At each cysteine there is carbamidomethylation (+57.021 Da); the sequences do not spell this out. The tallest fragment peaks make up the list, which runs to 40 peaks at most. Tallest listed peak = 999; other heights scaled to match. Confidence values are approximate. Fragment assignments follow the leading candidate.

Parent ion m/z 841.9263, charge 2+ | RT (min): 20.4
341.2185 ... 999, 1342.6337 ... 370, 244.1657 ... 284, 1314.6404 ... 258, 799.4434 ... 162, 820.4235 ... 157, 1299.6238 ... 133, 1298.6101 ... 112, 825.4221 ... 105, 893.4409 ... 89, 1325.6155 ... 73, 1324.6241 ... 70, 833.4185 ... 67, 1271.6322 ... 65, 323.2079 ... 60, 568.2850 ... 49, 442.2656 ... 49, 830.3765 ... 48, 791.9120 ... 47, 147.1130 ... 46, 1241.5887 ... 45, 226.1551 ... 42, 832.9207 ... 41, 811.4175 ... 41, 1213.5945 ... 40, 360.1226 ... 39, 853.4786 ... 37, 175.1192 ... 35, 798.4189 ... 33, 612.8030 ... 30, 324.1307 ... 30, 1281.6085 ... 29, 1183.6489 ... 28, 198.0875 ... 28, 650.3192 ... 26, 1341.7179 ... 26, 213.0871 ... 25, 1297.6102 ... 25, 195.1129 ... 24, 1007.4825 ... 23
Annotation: y1 +K at 147.11, y2 +P at 244.17, y3 +P at 341.22, y4 +T at 442.27, y9 at 853.48, y12 +SSR at 1183.65, y14 +SA at 1341.72, y17++ +PSG at 791.91, b2 +[+43.0058]-GP at 198.09, b9 at 830.38, b14 at 1241.59, b15 +T at 1342.63, y2-H2O at 226.16, y3-H2O at 323.21, b4-H2O at 324.13, b15-H2O at 1324.62, b15-NH3 at 1325.62, a14 at 1213.59, a15 at 1314.64, prec-H2O++ at 832.92, prec-NH3++ at 833.42, internal-PP at 195.11
First choice: [+43.0058]-GPSGSASSRPGVSATPPK, probability 0.99
Mods: carbamylation on the N-terminus; Monoisotopic mass: 1681.8384 Da; Error: -0.2 ppm; Explained intensity: 70%; Bonds covered: 9 of 17; Species: Homo sapiens; Measured neutral mass: 1681.838 Da; Order not shown by the fragments: S3-G4, S5-A6, S7-R9, P10-A14

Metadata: The sample under study is from Homo sapiens. The sample: clinical group: histologically normal; time: adult; material: CD4+ T cells; extract: basic reversed-phase peptide fractionation; method: basic reversed-phase fractionation, LTQ Orbitrap Elite; fraction: 12. Proteins were cut into peptides with trypsin. Fragmentation mode: HCD.